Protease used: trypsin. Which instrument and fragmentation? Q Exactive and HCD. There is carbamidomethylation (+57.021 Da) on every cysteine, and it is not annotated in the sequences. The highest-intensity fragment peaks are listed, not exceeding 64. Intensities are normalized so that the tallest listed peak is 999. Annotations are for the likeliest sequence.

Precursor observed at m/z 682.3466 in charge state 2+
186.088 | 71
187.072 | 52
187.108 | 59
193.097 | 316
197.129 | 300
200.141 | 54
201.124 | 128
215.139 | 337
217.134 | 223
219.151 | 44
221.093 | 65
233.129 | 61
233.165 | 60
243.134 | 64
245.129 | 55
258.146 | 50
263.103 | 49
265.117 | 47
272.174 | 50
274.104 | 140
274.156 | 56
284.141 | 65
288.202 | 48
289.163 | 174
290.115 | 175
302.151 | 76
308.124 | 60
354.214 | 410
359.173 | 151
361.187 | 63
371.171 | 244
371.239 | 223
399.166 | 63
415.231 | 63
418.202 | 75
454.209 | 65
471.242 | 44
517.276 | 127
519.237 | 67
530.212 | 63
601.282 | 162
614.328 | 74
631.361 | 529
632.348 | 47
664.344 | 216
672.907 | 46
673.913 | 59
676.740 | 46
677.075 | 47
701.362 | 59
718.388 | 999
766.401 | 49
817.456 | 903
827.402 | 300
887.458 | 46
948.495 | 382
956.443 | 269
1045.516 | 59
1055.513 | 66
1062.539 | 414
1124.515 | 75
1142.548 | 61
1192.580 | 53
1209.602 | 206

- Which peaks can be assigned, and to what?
  187.108 is int(VS), 197.129 is int(PV), 217.134 is int(PF-28), 245.129 is int(PF), 274.156 is a3, 284.141 is b3-18, 302.151 is b3, 354.214 is y3-17, 359.173 is int(PFN), 371.239 is y3, 399.166 is b4-17, 517.276 is y4-17, 530.212 is b5-17, 614.328 is y5-17, 631.361 is y5, 701.362 is y6-17, 718.388 is y6, 817.456 is y7, 948.495 is y8, 1045.516 is y9-17, 1062.539 is y9, 1192.580 is y10-17, 1209.602 is y10

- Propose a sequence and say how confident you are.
  * GPFNMVSPYPVR (prob. 0.99)
Probable co-eluting peptide: GYSVEYFVEGGR/2 at m/z 681.82, with 221.093 is b2, 289.163 is y3, 308.124 is b3, 418.202 is y4, 664.344 is y6, 827.402 is y7, 956.443 is y8, 1055.513 is y9, 1142.548 is y10